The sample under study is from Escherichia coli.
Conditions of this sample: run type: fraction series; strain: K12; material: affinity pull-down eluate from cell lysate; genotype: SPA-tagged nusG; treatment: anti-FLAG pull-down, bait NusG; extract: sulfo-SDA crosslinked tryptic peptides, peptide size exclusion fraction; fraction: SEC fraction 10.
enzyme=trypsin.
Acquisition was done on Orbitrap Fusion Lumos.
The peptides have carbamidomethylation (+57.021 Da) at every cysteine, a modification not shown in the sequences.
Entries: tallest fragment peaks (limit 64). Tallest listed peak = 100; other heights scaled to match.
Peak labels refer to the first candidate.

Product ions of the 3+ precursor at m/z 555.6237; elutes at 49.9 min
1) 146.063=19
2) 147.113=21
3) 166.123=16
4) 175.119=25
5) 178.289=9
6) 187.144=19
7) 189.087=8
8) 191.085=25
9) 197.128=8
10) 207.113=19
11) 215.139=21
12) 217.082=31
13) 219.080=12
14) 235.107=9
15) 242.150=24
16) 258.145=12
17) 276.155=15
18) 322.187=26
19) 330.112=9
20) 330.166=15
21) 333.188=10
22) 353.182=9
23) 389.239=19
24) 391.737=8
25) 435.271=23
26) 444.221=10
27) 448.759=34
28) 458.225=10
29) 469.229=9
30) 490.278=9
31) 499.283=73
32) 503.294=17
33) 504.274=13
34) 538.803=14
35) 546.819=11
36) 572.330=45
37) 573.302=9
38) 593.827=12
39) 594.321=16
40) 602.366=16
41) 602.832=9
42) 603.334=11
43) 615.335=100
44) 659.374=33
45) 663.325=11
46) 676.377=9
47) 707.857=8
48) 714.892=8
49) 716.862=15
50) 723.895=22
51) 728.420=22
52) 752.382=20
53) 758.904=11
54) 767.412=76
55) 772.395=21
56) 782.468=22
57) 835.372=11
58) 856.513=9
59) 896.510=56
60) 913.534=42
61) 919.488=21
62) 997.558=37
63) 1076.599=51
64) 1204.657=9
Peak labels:
y1	147.113
internal-SE-CO	189.087
a2	191.085
internal-SE	217.082
b2	219.080
internal-LQ	242.150
y2-H2O	258.145
y2	276.155
b3-H2O	330.112
internal-SEL	330.166
y3	389.239
y8-NH3(2+)	448.759
internal-SELQ	458.225
b8(2+)	469.229
y9(2+)	538.803
y10-H2O(2+)	593.827
y10-NH3(2+)	594.321
y10(2+)	602.832
y10(2+) iso1	603.334
y5	615.335
y11(2+)	659.374
y12-H2O(2+)	714.892
y12(2+)	723.895
y6	728.420
y13-NH3(2+)	758.904
y13(2+)	767.412
y7	856.513
y8-NH3	896.510
y8	913.534
y9	1076.599
y10	1204.657
Top hit: MSELQYGKIPELEK (prob. 0.99)
Molecular formula: C74H121N17O24S
Mass error: +0.1 ppm
Bonds covered: 12 of 13
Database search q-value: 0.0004
Species: Escherichia coli
Observed mass: 1663.849 Da
Residues whose order the peaks leave open: P10-E11